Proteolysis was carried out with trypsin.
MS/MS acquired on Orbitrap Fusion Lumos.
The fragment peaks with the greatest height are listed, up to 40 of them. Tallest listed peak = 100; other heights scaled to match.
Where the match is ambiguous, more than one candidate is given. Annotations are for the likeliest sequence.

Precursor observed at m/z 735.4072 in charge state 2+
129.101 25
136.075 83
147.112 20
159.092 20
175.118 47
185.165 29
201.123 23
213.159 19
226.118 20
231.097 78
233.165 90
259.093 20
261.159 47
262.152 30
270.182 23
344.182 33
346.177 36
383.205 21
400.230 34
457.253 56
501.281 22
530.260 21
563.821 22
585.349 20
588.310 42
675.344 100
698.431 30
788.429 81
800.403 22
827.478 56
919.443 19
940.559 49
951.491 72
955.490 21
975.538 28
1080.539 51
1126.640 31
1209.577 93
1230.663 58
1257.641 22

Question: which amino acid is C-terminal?
R, arginine.

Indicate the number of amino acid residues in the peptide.
Number of residues: 12.

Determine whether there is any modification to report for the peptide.
No modification to report.

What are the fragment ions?
imm(W) 159.092, y1 175.118, b2 231.097, b3 344.182, y4 457.253, b4 530.260, y9 2+ 563.821, y5 585.349, y6 698.431, y7 827.478, y8 940.559, y9 1126.640

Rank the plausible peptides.
1) TEIWLELKPQGR, probability 0.99
Probably mixed in: FLEEYLSSTPQR (2+), giving b2 261.159, y3 400.230, y4 501.281, y5 588.310, y6 675.344, y7 788.429, y8 951.491, y9 1080.539, y10 1209.577